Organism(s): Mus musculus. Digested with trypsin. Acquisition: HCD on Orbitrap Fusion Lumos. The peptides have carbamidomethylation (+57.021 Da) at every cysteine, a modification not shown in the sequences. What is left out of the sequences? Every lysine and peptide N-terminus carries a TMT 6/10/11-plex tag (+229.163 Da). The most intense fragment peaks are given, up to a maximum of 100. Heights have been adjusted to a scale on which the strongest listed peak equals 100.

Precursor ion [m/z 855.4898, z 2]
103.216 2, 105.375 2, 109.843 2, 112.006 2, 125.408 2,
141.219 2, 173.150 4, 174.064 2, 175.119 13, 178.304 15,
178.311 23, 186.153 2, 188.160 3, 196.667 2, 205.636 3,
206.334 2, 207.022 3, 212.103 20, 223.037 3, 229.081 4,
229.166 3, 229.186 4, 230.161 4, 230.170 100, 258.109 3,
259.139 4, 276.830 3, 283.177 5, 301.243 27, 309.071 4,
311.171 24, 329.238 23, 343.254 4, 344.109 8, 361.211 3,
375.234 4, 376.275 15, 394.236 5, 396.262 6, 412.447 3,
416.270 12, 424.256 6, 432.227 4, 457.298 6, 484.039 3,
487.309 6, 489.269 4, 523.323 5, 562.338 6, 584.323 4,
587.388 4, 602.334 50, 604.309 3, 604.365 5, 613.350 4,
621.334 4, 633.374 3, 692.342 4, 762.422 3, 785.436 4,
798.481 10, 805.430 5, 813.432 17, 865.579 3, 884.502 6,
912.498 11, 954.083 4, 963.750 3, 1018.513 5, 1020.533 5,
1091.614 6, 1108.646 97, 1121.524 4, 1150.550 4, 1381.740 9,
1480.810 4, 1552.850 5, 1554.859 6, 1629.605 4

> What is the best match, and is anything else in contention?
VSADPNVPNVIVTR 99%

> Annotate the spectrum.
cleaved tag at 230.170 | y10 at 1108.646 | b4 at 602.334 | a1 at 301.243 | int. PNV at 311.171 | b1 at 329.238 | int. PN at 212.103 | b6 at 813.432 | y1 at 175.119 | b2 at 416.270 | b7 at 912.498 | y7 at 798.481 | y13 at 1381.740 | y10-NH3 at 1091.614 | int. PNVI at 424.256 | a7 at 884.502 | b3 at 487.309 | int. PNVIV at 523.323 | a6 at 785.436 | y3 at 375.234 | int. PNVPNV at 621.334 | y5 at 587.388 | y2-NH3 at 259.139 | b4-H2O at 584.323

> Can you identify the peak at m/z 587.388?
m/z 587.388 is y5: the last 5 residues (VIVTR), charge 1+.

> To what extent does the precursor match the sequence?
The error is -1.4 ppm, given a calculated m/z of 855.4910.

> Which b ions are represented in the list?
b1, b2, b3, b4, b6 and b7.